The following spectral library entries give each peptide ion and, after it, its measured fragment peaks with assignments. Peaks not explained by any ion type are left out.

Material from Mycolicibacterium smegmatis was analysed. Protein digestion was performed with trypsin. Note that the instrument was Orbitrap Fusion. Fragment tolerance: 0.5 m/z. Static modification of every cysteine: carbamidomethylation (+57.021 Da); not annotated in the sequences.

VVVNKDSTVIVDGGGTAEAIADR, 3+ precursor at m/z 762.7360
171.1;51 "a2"
175.1;69 "y1"
199.1;67 "b2"
272.1;14 "y2-H2O"
290.3;19 "y2"
361.1;36 "y3"
474.2;35 "y4"
528.3;22 "b10^2 or y5-NH3"
545.3;43 "y5"
546.4;17 "y5+i"
674.5;34 "y6"
745.4;43 "y7"
843.4;39 "b8"
844.4;19 "b8+i"
846.4;37 "y8"
903.6;36 "y9"
904.4;23 "y9+i"
942.4;74 "b9"
943.6;15 "b9+i"
960.5;42 "y10"
999.5;22 "b21^2 or y11-H2O"
1017.6;75 "y11"
1018.5;22 "y11+i"
1132.5;100 "y12"
1133.5;47 "y12+i"
1231.7;37 "y13"
1232.6;17 "y13+i"
1344.7;15 "y14"
Probability correct: 99%

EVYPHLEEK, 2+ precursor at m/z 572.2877
129.1;26 "y1-H2O"
130.1;26 "y1-NH3"
136.1;96 "immonium Y"
147.2;24 "y1"
201.2;100 "a2"
211.0;9 "b2-H2O"
229.1;27 "b2"
258.1;14 "y2-H2O"
276.1;16 "y2"
328.4;51 "y5^2"
376.5;49 "y6^2"
387.1;22 "y3-H2O"
518.3;30 "y4"
608.3;12 "b5-H2O"
655.3;32 "y5"
656.4;8 "y5+i"
711.4;10 "a6"
752.4;63 "y6"
753.4;22 "y6+i"
915.5;15 "y7"
Probability correct: 99%

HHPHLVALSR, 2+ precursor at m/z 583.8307
175.1;9 "y1"
247.2;14 "a2"
258.1;44 "b2-NH3"
275.1;56 "b2"
354.2;4 "b3-H2O"
375.1;4 "y3"
398.3;5 "y7^2"
506.5;17 "y9-H2O^2"
515.3;2 "y9^2"
545.3;4 "y5"
574.9;3 "p-H2O^2"
658.5;6 "y6"
659.6;2 "y6+i"
792.6;3 "b7"
795.5;8 "y7"
796.5;3 "y7+i"
874.5;2 "y8-H2O"
875.4;4 "y8-NH3"
892.6;100 "y8"
893.6;25 "y8+i"
Probability correct: 99%

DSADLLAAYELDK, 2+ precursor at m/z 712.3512
129.2;22 "y1-H2O"
136.1;29 "immonium Y"
147.0;22 "y1"
185.1;38 "b2-H2O"
203.1;28 "b2"
244.1;15 "y2-H2O"
256.1;36 "b3-H2O"
274.1;23 "b3"
371.1;24 "b4-H2O"
375.3;22 "y3"
389.2;65 "b4"
484.2;19 "b5-H2O"
504.2;28 "y4"
667.4;34 "y5"
738.4;45 "y6"
809.4;100 "y7"
922.5;73 "y8"
1035.6;35 "y9"
1150.7;15 "y10"
Probability correct: 99%